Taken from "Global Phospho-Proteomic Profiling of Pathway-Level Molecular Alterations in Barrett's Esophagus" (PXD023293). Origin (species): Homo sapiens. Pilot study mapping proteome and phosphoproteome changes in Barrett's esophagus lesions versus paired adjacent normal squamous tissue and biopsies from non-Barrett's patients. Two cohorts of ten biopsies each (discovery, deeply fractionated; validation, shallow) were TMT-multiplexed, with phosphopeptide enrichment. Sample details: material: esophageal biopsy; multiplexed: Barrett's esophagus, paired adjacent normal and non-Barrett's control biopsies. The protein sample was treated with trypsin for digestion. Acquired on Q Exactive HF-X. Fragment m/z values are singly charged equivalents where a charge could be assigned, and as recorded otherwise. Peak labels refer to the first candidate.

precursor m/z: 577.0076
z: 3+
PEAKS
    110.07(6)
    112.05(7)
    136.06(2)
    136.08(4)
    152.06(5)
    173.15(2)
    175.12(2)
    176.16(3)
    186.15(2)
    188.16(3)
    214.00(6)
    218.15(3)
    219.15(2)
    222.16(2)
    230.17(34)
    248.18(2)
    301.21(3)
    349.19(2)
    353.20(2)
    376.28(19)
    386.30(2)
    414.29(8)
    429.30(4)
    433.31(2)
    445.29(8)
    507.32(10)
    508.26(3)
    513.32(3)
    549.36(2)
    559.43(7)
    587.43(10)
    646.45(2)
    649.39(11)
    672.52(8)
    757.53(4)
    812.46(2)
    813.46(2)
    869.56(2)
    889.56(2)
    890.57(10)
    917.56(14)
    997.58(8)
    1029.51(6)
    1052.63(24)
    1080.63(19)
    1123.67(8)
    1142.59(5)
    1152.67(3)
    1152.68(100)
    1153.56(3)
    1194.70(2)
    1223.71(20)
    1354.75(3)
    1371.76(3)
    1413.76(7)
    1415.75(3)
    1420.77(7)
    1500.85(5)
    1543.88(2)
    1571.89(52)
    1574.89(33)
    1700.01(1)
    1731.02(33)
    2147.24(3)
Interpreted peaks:
m/z 376.28: y1 +K[+229.1629]
m/z 507.32: y2 +M
m/z 649.39: y4 +AA
m/z 812.46: y5 +Y
m/z 1029.51: y7 +GC[+57.0215]
m/z 1142.59: y8 +I
m/z 587.43: b1 +[+229.1629]-K[+229.1629]
m/z 757.53: b3 +IG
m/z 917.56: b4 +C[+57.0215]
m/z 1080.63: b5 +Y
m/z 559.43: a1
m/z 672.52: a2
m/z 1052.63: a5
m/z 136.08: imm Y
m/z 230.17: tag ion
Match: [+229.1629]-K[+229.1629]IGC[+57.0215]YAAMK[+229.1629] (high)
PTMs: a TMT 6/10/11-plex tag on the N-terminus, a TMT 6/10/11-plex tag on K1, carbamidomethylation on C4 and a TMT 6/10/11-plex tag on K9 | Molecular formula: C69[13C]12H136N15[15N]3O18S2 | Share of listed intensity explained: 30% | Bonds covered: 7 of 8 | Taxon: Homo sapiens | Order not shown by the fragments: none